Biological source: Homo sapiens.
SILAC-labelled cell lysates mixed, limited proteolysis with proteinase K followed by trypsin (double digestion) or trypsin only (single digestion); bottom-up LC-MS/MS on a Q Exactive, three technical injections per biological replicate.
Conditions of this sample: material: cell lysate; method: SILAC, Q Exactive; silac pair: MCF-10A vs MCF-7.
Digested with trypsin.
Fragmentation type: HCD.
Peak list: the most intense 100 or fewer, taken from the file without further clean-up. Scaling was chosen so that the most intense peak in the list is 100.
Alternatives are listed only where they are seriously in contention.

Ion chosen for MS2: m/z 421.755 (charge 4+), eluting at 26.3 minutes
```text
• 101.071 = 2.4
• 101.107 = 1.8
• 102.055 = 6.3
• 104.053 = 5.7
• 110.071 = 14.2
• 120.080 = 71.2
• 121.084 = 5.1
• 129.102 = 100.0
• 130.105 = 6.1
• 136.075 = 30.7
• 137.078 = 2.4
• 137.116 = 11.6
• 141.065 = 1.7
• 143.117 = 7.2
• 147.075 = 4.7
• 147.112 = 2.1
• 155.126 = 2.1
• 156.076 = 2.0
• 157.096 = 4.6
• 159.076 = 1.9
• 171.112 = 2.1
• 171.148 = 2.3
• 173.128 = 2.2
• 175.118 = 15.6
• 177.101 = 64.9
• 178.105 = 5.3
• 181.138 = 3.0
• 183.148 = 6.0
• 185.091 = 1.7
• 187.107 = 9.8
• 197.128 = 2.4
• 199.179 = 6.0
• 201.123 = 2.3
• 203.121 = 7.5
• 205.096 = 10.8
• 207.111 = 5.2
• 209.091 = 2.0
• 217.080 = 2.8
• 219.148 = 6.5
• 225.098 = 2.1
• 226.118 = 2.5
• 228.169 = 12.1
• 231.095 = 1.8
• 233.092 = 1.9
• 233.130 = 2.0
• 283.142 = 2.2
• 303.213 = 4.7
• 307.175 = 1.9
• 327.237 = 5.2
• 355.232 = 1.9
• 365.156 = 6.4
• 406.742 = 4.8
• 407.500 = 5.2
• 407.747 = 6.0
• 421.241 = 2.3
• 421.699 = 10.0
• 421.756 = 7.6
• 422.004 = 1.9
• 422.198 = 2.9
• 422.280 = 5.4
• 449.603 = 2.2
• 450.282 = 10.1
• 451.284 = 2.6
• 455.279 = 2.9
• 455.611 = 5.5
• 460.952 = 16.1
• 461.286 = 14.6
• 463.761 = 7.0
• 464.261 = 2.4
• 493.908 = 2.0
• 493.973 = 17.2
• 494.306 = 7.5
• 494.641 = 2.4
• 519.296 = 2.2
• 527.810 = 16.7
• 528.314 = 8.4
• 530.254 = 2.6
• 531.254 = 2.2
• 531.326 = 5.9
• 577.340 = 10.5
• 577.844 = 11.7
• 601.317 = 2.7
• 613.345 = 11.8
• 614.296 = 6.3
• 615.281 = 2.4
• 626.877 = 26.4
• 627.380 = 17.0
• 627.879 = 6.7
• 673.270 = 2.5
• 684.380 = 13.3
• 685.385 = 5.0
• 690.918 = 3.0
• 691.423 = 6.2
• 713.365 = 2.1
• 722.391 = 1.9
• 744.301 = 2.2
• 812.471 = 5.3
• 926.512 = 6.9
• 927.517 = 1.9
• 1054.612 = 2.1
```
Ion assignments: 120.080 -> immonium F, 177.101 -> a2, 136.075 -> immonium Y, 626.877 -> y10++, 493.973 -> y12+++, 627.380 -> y10++ 13C, 527.810 -> y8++, 460.952 -> y11+++, 175.118 -> y1, 461.286 -> y11+++ 13C, 684.380 -> y5, 228.169 -> int. VK, 613.345 -> y4, 577.844 -> y9++ 13C, 205.096 -> b2, 577.340 -> y9++, 450.282 -> y3, 528.314 -> y8++ 13C, 421.756 -> precursor++++, 494.306 -> y12+++ 13C, 463.761 -> y7++, 926.512 -> y7, 627.879 -> y10++ 13C2, 407.747 -> y13++++ 13C, 531.326 -> b5, 812.471 -> y6, 178.105 -> a2 13C, 327.237 -> int. VKV, 407.500 -> y13++++, 121.084 -> immonium F 13C, 685.385 -> y5 13C, 406.742 -> y6++, 303.213 -> y2, 690.918 -> y11++, 451.284 -> y3 13C, 137.078 -> immonium Y 13C, 494.641 -> y12+++ 13C2, 464.261 -> y7++ 13C, 519.296 -> y8-NH3++, 1054.612 -> y8, 422.004 -> precursor++++ 13C, 307.175 -> y4++, 927.517 -> y7 13C, 101.107 -> immonium K
Ranking:
  GFVKVVKNKAYFKR | 0.99
Formula: C81H130N22O17
Theoretical neutral mass: 1682.9984 Da
Source protein: Large ribosomal subunit protein uL18 (RPL5, P46777)
Species: Homo sapiens